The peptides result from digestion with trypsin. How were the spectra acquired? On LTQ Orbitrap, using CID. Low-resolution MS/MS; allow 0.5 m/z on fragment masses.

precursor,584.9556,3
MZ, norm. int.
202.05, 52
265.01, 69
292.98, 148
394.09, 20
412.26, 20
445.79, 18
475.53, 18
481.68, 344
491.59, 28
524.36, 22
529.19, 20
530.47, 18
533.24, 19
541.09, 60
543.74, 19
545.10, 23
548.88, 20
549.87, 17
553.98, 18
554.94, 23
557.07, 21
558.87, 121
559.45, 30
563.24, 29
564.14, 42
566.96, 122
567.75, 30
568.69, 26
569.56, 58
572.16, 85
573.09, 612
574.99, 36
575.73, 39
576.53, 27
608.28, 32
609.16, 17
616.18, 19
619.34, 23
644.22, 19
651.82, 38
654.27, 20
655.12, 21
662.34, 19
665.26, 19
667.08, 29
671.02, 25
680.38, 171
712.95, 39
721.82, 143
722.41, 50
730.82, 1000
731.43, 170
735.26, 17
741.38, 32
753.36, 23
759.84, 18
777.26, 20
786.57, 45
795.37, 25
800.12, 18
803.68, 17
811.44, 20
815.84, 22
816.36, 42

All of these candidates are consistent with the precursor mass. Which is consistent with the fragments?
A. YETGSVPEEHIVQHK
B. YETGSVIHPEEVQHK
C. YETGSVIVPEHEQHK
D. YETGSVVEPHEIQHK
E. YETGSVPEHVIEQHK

E, which is YETGSVPEHVIEQHK.

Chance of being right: 0.99
Matched peaks: 292.98 b2 | 481.68 y13-H2O^3 | 558.87 y9^2 | 619.34 b6-H2O | 651.82 y11^2 | 680.38 y12^2 | 721.82 y13-H2O^2 | 730.82 y13^2 | 753.36 y6